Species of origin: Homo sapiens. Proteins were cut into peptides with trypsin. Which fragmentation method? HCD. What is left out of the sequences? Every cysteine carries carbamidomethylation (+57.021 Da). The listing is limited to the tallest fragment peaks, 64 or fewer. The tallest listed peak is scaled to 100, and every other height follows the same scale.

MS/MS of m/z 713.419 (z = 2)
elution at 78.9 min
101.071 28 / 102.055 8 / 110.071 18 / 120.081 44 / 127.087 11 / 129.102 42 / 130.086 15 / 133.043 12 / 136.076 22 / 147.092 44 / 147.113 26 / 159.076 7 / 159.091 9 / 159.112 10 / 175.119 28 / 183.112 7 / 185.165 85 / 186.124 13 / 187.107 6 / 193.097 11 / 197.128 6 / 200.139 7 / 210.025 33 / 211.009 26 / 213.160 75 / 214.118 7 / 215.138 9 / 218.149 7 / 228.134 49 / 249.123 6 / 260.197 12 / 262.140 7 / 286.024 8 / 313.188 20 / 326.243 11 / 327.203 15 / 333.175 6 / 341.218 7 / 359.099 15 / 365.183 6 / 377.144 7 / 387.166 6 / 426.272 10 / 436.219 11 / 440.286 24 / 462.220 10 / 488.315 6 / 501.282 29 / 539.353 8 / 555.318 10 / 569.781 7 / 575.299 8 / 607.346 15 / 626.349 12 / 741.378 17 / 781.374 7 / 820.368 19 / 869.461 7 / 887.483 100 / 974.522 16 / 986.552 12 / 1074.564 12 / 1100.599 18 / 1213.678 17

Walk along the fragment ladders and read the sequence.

The precursor's neutral mass is 1424.823 Da, given m/z 713.419 and charge 2+.

y ions: C-terminus first, starting mass water plus a proton (19.018):
y1 147.113: +128.095 = K
y2 262.140: +115.027 = D
y3 333.175: +71.035 = A
y4 462.220: +129.045 = E
y5 575.299: +113.079 = L/I
y 887.483: +312.184 = a gap consistent with R + R
y 986.552: +99.069 = V
y 1100.599: +114.047 = N
y 1213.678: +113.079 = L/I
Remainder from the last y ion to MH+: 212.15 = a gap (could be L/I + V, in either order)

Beginning at a proton (1.007), read the b ions from the N-terminus:
b2 213.160: +212.153 = a gap (could be L/I + V, in either order)
b3 326.243: +113.083 = L/I
b4 440.286: +114.043 = N
b5 539.353: +99.067 = V

So far the sequence reads [gap 212.153]LNV[gap 312.184]LEADK, with masses in place of the unread parts. Leu and Ile weigh the same, so both are written L.

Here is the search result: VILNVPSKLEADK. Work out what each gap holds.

212.153 Da is VI, whose residues add up to 212.152.
312.184 Da is PSK, whose residues add up to 312.180.
Its calculated mass is 1424.824 Da, and the precursor gives 1424.823.

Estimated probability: 0.99
Fragment matches:
- 102.06: E immonium
- 129.10: y1-H2O+
- 130.09: y1-NH3+
- 147.11: y1+
- 185.17: a2+
- 213.16: b2+
- 262.14: y2+
- 313.19: internal PSK
- 326.24: b3+
- 327.20: internal LNV
- 333.18: y3+
- 341.22: internal ILN
- 426.27: b8++
- 440.29: b4+
- 462.22: y4+
- 539.35: b5+
- 555.32: internal PSKLE
- 575.30: y5+
- 607.35: y11++
- 626.35: internal PSKLEA
- 887.48: y8+
- 986.55: y9+
- 1100.60: y10+
- 1213.68: y11+